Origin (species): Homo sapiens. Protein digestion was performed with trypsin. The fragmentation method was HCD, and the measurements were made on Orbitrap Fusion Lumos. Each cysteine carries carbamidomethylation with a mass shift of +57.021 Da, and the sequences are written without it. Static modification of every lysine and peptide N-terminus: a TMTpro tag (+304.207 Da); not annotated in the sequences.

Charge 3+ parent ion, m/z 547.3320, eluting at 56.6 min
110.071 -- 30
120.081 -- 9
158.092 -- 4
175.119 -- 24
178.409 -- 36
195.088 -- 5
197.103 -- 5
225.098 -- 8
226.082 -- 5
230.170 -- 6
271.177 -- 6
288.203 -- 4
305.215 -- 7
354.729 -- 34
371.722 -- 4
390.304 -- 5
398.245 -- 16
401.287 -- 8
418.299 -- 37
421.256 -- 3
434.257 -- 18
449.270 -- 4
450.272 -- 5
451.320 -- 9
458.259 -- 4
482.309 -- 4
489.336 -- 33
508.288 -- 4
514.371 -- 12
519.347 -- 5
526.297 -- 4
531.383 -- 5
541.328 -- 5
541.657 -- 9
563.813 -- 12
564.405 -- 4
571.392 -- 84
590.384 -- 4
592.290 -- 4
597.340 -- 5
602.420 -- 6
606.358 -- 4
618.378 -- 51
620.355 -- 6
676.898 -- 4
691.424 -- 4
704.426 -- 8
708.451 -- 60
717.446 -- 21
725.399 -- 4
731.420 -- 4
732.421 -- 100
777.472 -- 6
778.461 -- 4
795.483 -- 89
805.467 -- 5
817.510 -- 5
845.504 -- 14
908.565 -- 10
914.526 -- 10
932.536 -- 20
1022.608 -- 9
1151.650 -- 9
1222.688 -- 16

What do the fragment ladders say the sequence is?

The precursor, m/z 547.3320 with charge state 3+, has neutral mass 1638.974 Da.

We read the y series from the C-terminus, starting from water plus a proton (19.018):
y1 175.119: +156.101 = R
y2 288.203: +113.084 = L/I
y3 401.287: +113.084 = L/I
y4 514.371: +113.084 = L/I
y5 571.392: +57.021 = G
y6 708.451: +137.059 = H
y7 795.483: +87.032 = S
y8 908.565: +113.082 = L/I
y9 1022.608: +114.043 = N
y10 1151.650: +129.042 = E
y11 1222.688: +71.038 = A
Mass difference, last y ion to MH+: 417.29 = L/I with the terminal +304.21

From the N-terminus, the b series, with one proton (1.007) as its origin:
b1 418.299: +417.292 = L/I with the terminal +304.21
b2 489.336: +71.037 = A
b3 618.378: +129.042 = E
b4 732.421: +114.043 = N
b5 845.504: +113.083 = L/I
b6 932.536: +87.032 = S

The assignment is LAENISHGLLLR, and calculation gives its mass as 1638.974 Da. The masses do not tell L from I, so that choice is not read from the ladders.

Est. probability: 99%
Peaks accounted for: 732.421 b4, 795.483 y7, 571.392 y5, 708.451 y6, 618.378 b3, 418.299 b1, 354.729 y6++, 489.336 b2, 110.071 immonium H, 175.119 y1, 932.536 b6, 398.245 y7++, 1222.688 y11, 845.504 b5, 563.813 b8++, 514.371 y4, 908.565 y8, 914.526 b6-H2O, 1151.650 y10, 1022.608 y9, 541.657 precursor-NH3+++, 704.426 a4, 225.098 internal SH, 401.287 y3, 305.215 cleaved tag, 620.355 b9++, 777.472 y7-H2O, 271.177 y2-NH3, 541.328 precursor-H2O+++, 390.304 a1, 197.103 internal SH-CO, 817.510 a5, 195.088 internal HG, 288.203 y2, 158.092 y1-NH3, 590.384 a3, 526.297 b7-H2O++, 676.898 b10++, 778.461 y7-NH3, 691.424 y6-NH3, 421.256 internal HGLL